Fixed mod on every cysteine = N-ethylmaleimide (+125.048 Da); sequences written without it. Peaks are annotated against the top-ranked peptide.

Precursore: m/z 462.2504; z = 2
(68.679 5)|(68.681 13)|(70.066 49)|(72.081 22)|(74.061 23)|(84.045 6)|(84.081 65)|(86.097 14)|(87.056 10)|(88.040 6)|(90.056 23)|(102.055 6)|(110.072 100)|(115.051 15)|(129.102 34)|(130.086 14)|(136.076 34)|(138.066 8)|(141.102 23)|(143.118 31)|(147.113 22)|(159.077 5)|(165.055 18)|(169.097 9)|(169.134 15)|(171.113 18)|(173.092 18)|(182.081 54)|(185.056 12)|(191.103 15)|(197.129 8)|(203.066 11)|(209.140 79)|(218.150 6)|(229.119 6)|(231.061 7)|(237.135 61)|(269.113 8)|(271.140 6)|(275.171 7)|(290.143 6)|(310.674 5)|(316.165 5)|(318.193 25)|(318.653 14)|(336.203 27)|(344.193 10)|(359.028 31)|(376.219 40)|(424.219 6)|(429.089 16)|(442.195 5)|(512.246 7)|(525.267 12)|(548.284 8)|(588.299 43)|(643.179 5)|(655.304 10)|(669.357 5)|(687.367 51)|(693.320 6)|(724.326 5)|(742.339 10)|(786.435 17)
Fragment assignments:
110.072 imm H
209.140 a2
84.081 imm K-NH3
237.135 b2
687.367 y7
70.066 imm P
588.299 y6
376.219 y4
129.102 y1-H2O
336.203 b3
318.193 b3-H2O
74.061 imm T
72.081 imm V
147.113 y1
786.435 y8
169.134 int. VP-CO
130.086 y1-NH3
548.284 b5
197.129 int. VP
275.171 y3
218.150 y2
88.040 imm D
669.357 y7-H2O
159.077 int. TG
316.165 b6-H2O^2+
442.195 int. PDTGA
Leading candidate: HVVPDTGAK
Match confidence: near certain
Alternatives: none
Modified residues: none; Molecular formula: C40H66N12O13; Intensity explained: 59%; Cleavages seen: 7 of 8; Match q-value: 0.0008; Precursor neutral mass: 922.486 Da; Specificity: one end was not made by the enzyme; Order taken from the database: P4-D5

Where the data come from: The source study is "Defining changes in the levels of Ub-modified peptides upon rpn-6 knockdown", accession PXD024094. Species: Caenorhabditis elegans. The sample: material: whole worms; genotype: wild type; time: day 5 of adulthood; extract: diGly (K-ε-GG) peptide enrichment; treatment: rpn-6 RNAi. The protein sample was treated with trypsin for digestion. Spectra were recorded on Q Exactive HF using HCD fragmentation.